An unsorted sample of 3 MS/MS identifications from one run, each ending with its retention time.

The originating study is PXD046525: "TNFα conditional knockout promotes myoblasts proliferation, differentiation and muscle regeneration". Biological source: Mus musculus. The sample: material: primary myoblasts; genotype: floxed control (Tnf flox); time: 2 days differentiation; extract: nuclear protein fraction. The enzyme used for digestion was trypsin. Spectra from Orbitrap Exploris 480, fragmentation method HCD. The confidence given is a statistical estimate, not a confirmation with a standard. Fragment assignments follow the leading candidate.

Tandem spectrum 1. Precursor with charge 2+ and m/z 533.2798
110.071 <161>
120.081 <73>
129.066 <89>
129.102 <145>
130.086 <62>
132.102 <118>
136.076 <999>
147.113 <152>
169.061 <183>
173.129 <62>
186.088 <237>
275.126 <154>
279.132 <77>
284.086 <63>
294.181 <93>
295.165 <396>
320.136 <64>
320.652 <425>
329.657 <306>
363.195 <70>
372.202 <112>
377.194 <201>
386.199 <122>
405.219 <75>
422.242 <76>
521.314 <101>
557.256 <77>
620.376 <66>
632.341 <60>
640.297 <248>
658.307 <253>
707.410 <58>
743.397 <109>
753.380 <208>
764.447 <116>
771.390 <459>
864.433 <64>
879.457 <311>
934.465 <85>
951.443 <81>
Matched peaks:
132.102  y_1 +L
295.165  y_2 +Y
275.126  b_2 +HH
557.256  b_5 +GPQ
279.132  b_5^2
658.307  b_6 +T
329.657  b_6^2
771.390  b_7 +L
386.199  b_7^2
640.297  b_6-H2O
320.652  b_6-H2O^2
753.380  b_7-H2O
377.194  b_7-H2O^2
743.397  a_7
110.071  Imm-H
136.076  Imm-Y
Rank 1: HHGPQTLYL (0.99)
Eluted at 28.7 min

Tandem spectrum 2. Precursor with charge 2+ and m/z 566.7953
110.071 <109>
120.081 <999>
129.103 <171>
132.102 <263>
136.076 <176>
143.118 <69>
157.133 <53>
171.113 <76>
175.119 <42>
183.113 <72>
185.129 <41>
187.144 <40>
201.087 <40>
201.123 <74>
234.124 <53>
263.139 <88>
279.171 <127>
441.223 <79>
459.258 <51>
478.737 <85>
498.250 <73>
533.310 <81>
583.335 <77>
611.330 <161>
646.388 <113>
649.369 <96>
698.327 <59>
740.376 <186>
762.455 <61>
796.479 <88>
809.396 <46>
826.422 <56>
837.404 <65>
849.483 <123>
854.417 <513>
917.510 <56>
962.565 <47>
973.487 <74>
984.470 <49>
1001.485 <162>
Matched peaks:
132.102  y_1 +I
279.171  y_2 +F
441.223  b_4
498.250  b_5 +G
611.330  b_6 +I
740.376  b_7 +E
854.417  b_8 +N
1001.485  b_9 +F
984.470  b_9-NH3
129.103  a_2
583.335  a_6
826.422  a_8
973.487  a_9
143.118  int(GI-CO)
171.113  int(GI)
110.071  Imm-H
120.081  Imm-F
Rank 1: GVFHGIENFI (0.99)
Eluted at 76.2 min

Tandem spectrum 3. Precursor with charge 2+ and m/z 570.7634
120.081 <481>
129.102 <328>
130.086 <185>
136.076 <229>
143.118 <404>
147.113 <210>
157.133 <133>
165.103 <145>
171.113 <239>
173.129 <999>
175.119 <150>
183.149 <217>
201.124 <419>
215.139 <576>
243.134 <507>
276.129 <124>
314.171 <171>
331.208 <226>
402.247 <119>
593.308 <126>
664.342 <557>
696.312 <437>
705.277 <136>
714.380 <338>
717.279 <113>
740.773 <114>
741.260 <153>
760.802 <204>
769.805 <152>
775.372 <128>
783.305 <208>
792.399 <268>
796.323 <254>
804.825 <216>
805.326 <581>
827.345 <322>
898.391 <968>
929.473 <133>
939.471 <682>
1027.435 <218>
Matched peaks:
175.119  y_1 +R
331.208  y_3 +GV
593.308  y_5 +FD
696.312  y_6 +C
898.391  y_8 +AM
1027.435  y_9 +E
243.134  b_2 +LE
314.171  b_3 +A
215.139  a_2
120.081  Imm-F
Rank 1: LEAMCFDGVR (0.99)
Eluted at 51.8 min